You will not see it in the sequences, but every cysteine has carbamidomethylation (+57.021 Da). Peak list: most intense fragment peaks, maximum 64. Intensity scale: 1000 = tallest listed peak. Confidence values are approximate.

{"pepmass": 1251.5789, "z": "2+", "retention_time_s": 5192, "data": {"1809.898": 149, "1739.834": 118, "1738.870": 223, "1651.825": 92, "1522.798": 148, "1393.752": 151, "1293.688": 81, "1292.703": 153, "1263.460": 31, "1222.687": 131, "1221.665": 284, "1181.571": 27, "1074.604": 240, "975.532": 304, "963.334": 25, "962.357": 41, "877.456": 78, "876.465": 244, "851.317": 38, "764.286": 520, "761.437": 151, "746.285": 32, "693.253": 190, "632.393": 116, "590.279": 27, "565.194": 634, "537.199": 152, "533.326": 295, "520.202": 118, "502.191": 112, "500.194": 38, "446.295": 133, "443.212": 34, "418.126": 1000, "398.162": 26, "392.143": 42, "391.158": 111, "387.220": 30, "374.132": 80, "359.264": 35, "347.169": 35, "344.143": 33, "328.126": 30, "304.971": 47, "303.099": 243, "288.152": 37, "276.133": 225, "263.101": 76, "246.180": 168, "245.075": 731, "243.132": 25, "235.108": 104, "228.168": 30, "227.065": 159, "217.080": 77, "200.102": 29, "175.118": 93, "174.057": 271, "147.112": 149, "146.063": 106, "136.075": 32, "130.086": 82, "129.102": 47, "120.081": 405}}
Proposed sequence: [+42.0106]-MEDFQASEETAFVVDEVSSIVK [99%]
PTMs: acetylation on the N-terminus
Monoisotopic mass: 2501.1520 Da
Explained intensity: 91%
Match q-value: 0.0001
Peaks accounted for: F immonium = 120.081; y1-H2O+ = 129.102; y1-NH3+ = 130.086; a1+ = 146.063; y1+ = 147.112; b1+ = 174.057; internal QA = 200.102; internal SE = 217.080; internal ED-H2O = 227.065; y2-H2O+ = 228.168; internal DF-CO = 235.108; internal ED = 245.075; y2+ = 246.180; internal DF = 263.101; internal FQ = 276.133; internal SSI = 288.152; b2+ = 303.099; internal VDE = 344.143; internal FQA = 347.169; y3+ = 359.264; internal EDF-H2O = 374.132; internal VSSI = 387.220; internal DFQ = 391.158; internal EDF = 392.143; b3+ = 418.126; internal VVDE = 443.212; y4+ = 446.295; internal EDFQ = 520.202; y5+ = 533.326; a4+ = 537.199; b4+ = 565.194; y6+ = 632.393; b5+ = 693.253; b6-H2O+ = 746.285; y7+ = 761.437; b6+ = 764.286; b7+ = 851.317; y8+ = 876.465; b8-H2O+ = 962.357; b8-NH3+ = 963.334; y9+ = 975.532; y10+ = 1074.604; y11+ = 1221.665; y12+ = 1292.703; y13+ = 1393.752; y14+ = 1522.798; y15+ = 1651.825; y16+ = 1738.870; y17+ = 1809.898

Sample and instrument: Species: Mus musculus. The sample: material: male germ cells; fraction: fraction 2. Proteolysis: trypsin. Fragment spectra were generated by HCD and measured on Q Exactive HF.